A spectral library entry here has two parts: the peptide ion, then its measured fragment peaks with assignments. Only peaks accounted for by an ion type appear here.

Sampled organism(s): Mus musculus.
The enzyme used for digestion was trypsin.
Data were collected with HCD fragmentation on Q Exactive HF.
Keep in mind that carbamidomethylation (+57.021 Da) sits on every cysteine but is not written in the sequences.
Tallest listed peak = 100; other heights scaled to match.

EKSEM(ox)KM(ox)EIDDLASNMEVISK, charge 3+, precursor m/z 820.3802
- [234.145,51] = y2+
- [240.134,50] = b2-H2O+
- [347.228,32] = y3+
- [446.298,25] = y4+
- [575.340,14] = y5+
- [618.264,10] = b10-H2O++
- [627.272,14] = b10++
- [675.777,12] = b11-H2O++
- [684.786,19] = b11++
- [706.375,23] = y6+
- [732.316,12] = b6-NH3+
- [907.453,100] = y8+
- [978.491,95] = y9+
- [1091.565,25] = y10+
- [1206.605,28] = y11+
- [1304.602,9] = y12-NH3+
- [1321.636,34] = y12+
How sure: 99%

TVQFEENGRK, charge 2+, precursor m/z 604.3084
- [84.045,15] = imm. E-H2O
- [84.081,32] = imm. K-NH3
- [101.072,41] = imm. Q
- [129.102,42] = y1-H2O+
- [147.113,9] = y1+
- [173.128,100] = a2+
- [201.123,29] = b2+
- [329.182,13] = b3+
- [474.278,12] = y4+
- [495.242,41] = y8-H2O++
- [495.740,59] = y8-NH3++
- [504.244,16] = y8++
- [595.799,6] = p-NH3++
- [732.362,29] = y6+
- [879.434,61] = y7+
- [989.473,9] = y8-H2O+
- [990.468,12] = y8-NH3+
- [1007.489,41] = y8+
How sure: 99%

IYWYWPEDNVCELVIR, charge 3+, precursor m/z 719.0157
- [159.091,45] = imm. W
- [175.119,53] = y1+
- [199.108,11] = internal PE-CO
- [214.118,12] = internal NV
- [227.102,11] = internal PE
- [249.160,23] = a2+
- [277.155,16] = b2+
- [288.203,14] = y2+
- [290.080,8] = internal CE
- [322.154,16] = internal YW-CO
- [342.129,13] = internal PED
- [350.150,25] = internal YW
- [387.271,18] = y3+
- [456.173,17] = internal PEDN
- [463.234,26] = b3+
- [500.355,25] = y4+
- [513.213,10] = internal YWY
- [536.226,8] = internal WYW
- [555.240,15] = internal PEDNV
- [626.299,10] = b4+
- [629.401,31] = y5+
- [663.826,9] = y11-NH3++
- [672.332,18] = y11++
- [789.429,100] = y6+
- [812.369,14] = b5+
- [1002.544,13] = y8+
- [1100.540,8] = y9-NH3+
- [1117.557,20] = y9+
- [1246.611,8] = y10+
- [1343.661,20] = y11+
How sure: 99%